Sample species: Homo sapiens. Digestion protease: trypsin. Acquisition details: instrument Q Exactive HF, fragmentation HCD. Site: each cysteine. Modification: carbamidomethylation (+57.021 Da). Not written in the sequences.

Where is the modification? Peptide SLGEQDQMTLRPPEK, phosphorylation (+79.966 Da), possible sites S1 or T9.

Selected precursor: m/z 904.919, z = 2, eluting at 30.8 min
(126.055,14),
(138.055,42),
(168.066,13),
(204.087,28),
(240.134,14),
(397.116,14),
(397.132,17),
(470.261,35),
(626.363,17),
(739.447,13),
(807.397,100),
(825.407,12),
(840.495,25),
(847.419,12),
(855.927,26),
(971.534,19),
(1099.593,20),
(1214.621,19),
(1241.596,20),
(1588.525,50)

Placement on S1 fits y(7) at 840.495, y(8) at 971.534 and y(9) at 1099.593; placement on T9 does not. The peptide is S(+79.97)LGEQDQMTLRPPEK, with the modification on S1.

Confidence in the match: 99%
Labelled peaks: b(3)-H3PO4 240.134; y(4) 470.261; y(5) 626.363; y(6) 739.447; y(7) 840.495; precursor-H3PO4 2+ 855.927; y(8) 971.534; y(9) 1099.593; y(10) 1214.621; b(11)-H3PO4 1241.596